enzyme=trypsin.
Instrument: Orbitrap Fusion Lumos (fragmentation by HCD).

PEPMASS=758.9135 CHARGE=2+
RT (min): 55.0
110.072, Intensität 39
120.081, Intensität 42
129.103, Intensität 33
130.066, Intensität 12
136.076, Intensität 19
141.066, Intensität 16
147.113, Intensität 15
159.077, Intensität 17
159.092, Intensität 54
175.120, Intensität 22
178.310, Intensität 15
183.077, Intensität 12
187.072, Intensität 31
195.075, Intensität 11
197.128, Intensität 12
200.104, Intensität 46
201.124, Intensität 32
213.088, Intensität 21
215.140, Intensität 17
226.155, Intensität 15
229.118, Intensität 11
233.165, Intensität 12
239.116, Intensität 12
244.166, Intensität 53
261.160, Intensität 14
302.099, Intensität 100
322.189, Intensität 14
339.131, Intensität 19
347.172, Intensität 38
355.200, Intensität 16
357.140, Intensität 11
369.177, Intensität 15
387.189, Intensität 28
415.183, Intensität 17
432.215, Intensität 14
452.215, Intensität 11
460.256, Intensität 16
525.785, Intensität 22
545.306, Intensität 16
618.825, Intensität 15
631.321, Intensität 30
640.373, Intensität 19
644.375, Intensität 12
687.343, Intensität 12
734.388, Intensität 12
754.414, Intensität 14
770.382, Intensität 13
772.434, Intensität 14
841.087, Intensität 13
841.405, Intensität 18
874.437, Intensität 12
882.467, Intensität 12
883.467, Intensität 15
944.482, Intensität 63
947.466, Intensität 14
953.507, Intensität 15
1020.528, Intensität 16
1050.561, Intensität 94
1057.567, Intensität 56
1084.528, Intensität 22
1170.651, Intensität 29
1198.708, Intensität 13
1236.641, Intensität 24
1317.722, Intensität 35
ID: AQFLID(+57.02)QVLGEAR 90%
Precursor error: +5.2 ppm | Cleavages seen: 8 of 12 | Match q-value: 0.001
Assignments: 175.120: y1+ +R; 545.306: y5+; 644.375: y6+ +V; 772.434: y7+ +Q; 944.482: y8+ +D(+57.02); 1057.567: y9+ +I; 1170.651: y10+ +L; 1317.722: y11+ +F; 200.104: b2+ +AQ; 347.172: b3+ +F; 460.256: b4+ +L; 183.077: b2-NH3+; 120.081: Imm-F